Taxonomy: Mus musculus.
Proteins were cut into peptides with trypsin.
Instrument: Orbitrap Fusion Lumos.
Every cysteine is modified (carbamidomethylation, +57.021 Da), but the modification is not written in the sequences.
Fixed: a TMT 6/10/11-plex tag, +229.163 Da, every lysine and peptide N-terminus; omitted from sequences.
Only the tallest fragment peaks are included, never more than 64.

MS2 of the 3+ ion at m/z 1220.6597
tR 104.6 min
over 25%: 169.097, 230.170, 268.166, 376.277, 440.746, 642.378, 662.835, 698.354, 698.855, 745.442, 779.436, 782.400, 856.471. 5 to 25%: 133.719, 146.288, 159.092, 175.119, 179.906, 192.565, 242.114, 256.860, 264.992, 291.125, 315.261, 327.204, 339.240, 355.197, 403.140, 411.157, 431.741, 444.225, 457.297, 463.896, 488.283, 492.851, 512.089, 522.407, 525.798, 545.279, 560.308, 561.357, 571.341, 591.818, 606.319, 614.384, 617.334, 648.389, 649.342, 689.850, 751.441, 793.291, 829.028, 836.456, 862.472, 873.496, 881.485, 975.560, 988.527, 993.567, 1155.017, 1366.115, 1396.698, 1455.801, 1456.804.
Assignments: y5 = 745.44; b10++ = 662.84; b4 = 642.38; b6++ = 440.75; intact tag = 230.17; b11++ iso1 = 698.86; b11++ = 698.35; internal AP = 169.10; b5 = 779.44; internal PAV = 268.17; y6-NH3 = 856.47; y1 = 376.28; b13-H2O++ = 782.40; b6-H2O++ = 431.74; y4 = 648.39; y12 iso1 = 1456.80; y3 = 561.36; a5 = 751.44; b7 = 993.57; b7-H2O = 975.56; b3 = 571.34; b7-H2O++ = 488.28; y12 = 1455.80; a4 = 614.38; y7 = 988.53; internal PGSL = 355.20; b8++ = 525.80; y6 = 873.50; imm W = 159.09; internal PGS = 242.11; b6-H2O = 862.47; b2 = 457.30; internal GCNA = 403.14; a1 = 315.26; internal AVSW = 444.23
Best candidate: INNAHTIGCNAVSWAPAVVPGSLIDQPSGQK
Confidence: 99%
PTMs: only the fixed ones | Formula: C155[13C]8H261N43[15N]2O48S | Bonds covered: 16 of 30 | Protein: Protein SEC13 homolog (Sec13, Q9D1M0) | Residues: 145-175 | Taxon: Mus musculus | Observed mass: 3658.957 Da | Residues whose order the peaks leave open: I1-N2, C9-N10, V12-V19, P20-I24, G29-Q30